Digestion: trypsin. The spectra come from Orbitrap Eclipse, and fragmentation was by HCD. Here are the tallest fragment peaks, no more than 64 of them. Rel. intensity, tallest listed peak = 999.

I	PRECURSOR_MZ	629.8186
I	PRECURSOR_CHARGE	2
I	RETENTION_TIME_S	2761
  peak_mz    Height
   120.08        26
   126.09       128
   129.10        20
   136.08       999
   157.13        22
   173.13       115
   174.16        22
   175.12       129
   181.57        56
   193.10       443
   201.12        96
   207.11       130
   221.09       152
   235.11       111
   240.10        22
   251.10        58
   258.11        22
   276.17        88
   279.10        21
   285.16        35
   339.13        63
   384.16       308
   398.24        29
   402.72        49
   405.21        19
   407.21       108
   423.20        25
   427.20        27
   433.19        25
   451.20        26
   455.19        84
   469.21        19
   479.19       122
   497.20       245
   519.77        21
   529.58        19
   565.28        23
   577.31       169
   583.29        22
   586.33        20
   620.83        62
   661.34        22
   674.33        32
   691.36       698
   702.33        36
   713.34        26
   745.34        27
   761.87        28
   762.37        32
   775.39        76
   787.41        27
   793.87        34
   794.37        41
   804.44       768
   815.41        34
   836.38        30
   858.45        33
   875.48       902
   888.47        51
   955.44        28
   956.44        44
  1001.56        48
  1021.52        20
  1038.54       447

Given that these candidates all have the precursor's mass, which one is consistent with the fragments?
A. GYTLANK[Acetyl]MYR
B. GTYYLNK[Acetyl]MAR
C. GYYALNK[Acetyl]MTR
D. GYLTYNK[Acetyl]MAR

Answer: C
b and y ions matched to peaks: 4 for A, 2 for B, 13 for C and 5 for D.

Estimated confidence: confident
Annotation: 175.12 -> y1, 276.17 -> y2, 407.21 -> y3, 577.31 -> y4, 691.36 -> y5, 804.44 -> y6, 402.72 -> y6²⁺, 875.48 -> y7, 1038.54 -> y8, 519.77 -> y8²⁺, 221.09 -> b2, 384.16 -> b3, 455.19 -> b4, 674.33 -> y5-NH3, 787.41 -> y6-NH3, 858.45 -> y7-NH3, 1021.52 -> y8-NH3, 193.10 -> a2, 427.20 -> a4, 207.11 -> YA-CO internal, 235.11 -> YA internal, 285.16 -> NK[Acetyl] internal, 398.24 -> LNK[Acetyl] internal, 126.09 -> imm. K(ac)-NH3, 136.08 -> imm. Y